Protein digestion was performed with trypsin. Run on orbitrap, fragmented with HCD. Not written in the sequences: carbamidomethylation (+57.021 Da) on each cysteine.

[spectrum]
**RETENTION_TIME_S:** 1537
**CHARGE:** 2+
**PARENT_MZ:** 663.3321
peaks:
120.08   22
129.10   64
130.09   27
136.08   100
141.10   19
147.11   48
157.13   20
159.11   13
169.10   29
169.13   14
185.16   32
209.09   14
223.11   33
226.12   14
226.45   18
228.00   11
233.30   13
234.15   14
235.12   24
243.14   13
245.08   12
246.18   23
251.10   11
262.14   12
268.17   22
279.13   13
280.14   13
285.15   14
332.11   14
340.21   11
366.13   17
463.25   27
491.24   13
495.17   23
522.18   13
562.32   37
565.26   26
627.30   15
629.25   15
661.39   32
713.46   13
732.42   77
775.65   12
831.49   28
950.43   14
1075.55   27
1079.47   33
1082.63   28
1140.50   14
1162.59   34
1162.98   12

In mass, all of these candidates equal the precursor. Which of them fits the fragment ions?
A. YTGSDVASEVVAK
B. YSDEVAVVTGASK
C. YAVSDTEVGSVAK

Answer: B
Matched b and y ions per candidate: 2 for A, 11 for B and 2 for C.

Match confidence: confident, 99%
Marked peaks: 147.11 [y1], 234.15 [y2], 463.25 [y5], 562.32 [y6], 661.39 [y7], 732.42 [y8], 831.49 [y9], 1162.59 [y12], 251.10 [b2], 366.13 [b3], 495.17 [b4], 129.10 [y1-H2O], 130.09 [y1-NH3], 223.11 [a2], 245.08 [int. DE], 332.11 [int. SDE], 136.08 [Imm-Y]